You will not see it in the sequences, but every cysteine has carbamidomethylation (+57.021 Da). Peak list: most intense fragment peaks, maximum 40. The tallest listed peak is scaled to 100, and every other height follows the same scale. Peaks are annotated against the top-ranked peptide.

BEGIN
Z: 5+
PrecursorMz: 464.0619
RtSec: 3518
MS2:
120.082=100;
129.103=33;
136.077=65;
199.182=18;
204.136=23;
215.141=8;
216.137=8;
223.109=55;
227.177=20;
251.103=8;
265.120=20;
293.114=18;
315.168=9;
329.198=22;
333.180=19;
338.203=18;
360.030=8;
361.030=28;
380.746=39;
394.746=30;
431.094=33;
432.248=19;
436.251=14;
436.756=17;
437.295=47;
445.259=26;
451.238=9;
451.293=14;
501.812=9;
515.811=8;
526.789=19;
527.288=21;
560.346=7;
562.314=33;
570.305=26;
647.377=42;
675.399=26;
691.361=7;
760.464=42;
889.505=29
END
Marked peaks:
- y2 +GK, 204.136
- y3 +E, 333.180
- y4 +V, 432.248
- y5 +K, 560.346
- y6 +S, 647.377
- y7 +L, 760.464
- y8 +E, 889.505
- y8(2+), 445.259
- y9(2+) +Y, 526.789
- y10(2+) +S, 570.305
- b5, 562.314
- b6 +L, 675.399
- b6(2+), 338.203
- b7(2+) +L, 394.746
- b8(2+) +I, 451.293
- b9(2+) +E, 515.811
- y1-H2O, 129.103
- y3-H2O, 315.168
- y8-H2O(2+), 436.251
- b6-H2O(2+), 329.198
- LL-CO internal, 199.182
- SK internal, 216.137
- SY-CO internal, 223.109
- LL internal, 227.177
- SY internal, 251.103
- YE-CO internal, 265.120
- YE internal, 293.114
- imm(F), 120.082
- imm(Y), 136.077
- y9(2+) iso1, 527.288
What it could be:
#1 RGYGKLLIEFSYELSKVEGK	confident
Chemical formula: C107H170N26O31
Calculated mass: 2315.2525 Da
Explained intensity: 80%
Source protein: Histone acetyltransferase KAT5 (KAT5, Q92993)
Location: 379-398
Protein's organism: Homo sapiens
Measured neutral mass: 2315.273 Da
Residues whose order the peaks leave open: R1-K5, G19-K20

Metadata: The material is from Homo sapiens. Cleaved with trypsin. Fragmentation used: HCD.